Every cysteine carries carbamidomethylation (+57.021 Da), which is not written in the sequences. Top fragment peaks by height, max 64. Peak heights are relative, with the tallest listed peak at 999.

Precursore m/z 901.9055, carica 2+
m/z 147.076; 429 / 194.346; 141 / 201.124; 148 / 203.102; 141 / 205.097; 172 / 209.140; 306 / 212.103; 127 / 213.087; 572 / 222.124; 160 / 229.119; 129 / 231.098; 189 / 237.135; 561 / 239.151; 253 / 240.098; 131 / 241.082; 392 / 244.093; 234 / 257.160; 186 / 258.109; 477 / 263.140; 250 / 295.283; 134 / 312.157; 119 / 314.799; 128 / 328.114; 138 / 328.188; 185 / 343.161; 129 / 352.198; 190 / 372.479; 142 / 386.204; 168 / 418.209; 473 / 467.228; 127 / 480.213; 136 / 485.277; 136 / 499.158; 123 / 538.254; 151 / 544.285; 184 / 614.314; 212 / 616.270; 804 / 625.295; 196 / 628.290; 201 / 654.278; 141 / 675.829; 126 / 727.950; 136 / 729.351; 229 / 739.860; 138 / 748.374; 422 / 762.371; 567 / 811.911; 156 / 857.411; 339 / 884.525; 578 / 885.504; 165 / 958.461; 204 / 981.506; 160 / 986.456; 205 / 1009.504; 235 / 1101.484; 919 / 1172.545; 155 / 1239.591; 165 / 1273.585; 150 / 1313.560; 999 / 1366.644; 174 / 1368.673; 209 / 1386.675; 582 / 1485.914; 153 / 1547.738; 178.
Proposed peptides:
* RETNDIQEDPDITEQ 99%
Modifications: none
Mass error: -0.1 ppm
Backbone bonds with an ion: 7 of 14
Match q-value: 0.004
Specificity: one end was not made by the enzyme
Residues the ladder does not order: R1-D5, P10-D11, I12-E14
Peak identities: y1 = 147.076 | y2-H2O = 258.109 | internal DPD = 328.114 | internal NDI = 343.161 | b5 = 616.270 | b6 = 729.351 | b7 = 857.411 | a8 = 958.461 | b8 = 986.456 | b9 = 1101.484 | b11 = 1313.560

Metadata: Sample origin: Caenorhabditis elegans. Recorded for this sample: strain: syp-4::ha(ie29); gfp::cosa-1(meIs8); genotype: HA-tagged SYP-4, GFP-tagged COSA-1; material: meiotic nuclei from germline; time: young adult (48 hours after L1); medium: peptone-enriched nematode growth medium with E. coli OP50; treatment: bait: anti-HA antibody (SYP-4::HA); extract: anti-HA immunoprecipitation, in-gel digestion. Peptides were produced with chymotrypsin as the protease.